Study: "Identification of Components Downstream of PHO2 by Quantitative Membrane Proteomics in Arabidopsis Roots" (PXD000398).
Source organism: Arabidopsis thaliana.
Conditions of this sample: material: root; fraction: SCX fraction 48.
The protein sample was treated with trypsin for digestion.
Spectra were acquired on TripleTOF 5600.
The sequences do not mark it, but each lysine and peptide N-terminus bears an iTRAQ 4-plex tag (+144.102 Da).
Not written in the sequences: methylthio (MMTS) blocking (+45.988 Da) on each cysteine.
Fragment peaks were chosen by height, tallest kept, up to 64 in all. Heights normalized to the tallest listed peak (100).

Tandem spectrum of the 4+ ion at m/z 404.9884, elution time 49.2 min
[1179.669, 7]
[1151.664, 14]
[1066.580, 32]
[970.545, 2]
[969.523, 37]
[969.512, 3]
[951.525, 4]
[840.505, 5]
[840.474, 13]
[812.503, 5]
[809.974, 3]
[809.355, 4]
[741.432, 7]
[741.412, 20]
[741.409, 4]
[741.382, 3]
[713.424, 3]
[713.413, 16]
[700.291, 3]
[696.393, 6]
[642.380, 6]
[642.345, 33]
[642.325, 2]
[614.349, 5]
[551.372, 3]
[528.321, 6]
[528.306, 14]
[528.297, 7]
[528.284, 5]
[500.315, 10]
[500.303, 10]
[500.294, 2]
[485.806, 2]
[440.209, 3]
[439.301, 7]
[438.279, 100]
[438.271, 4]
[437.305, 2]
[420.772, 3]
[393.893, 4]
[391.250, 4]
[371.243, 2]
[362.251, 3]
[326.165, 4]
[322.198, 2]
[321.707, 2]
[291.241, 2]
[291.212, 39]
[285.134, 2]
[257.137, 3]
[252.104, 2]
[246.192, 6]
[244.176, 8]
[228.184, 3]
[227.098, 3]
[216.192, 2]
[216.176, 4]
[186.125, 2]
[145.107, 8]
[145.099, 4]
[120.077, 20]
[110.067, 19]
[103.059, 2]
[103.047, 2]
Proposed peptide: VFHNVVEPIFK 99%
Mods: only the fixed ones; Chemical formula: C73[13C]6H121N17[15N]2O17; Precursor mass error: -5.2 ppm; Share of listed intensity explained: 64%
Matched peaks:
291.212  y1
438.279  y2
551.372  y3
244.176  b1
391.250  b2
528.306  b3
642.345  b4
741.412  b5
840.474  b6
969.523  b7
1066.580  b8
1179.669  b9
951.525  b7-H2O
500.315  a3
614.349  a4
713.413  a5
1151.664  a9
257.137  int. FH-CO
285.134  int. FH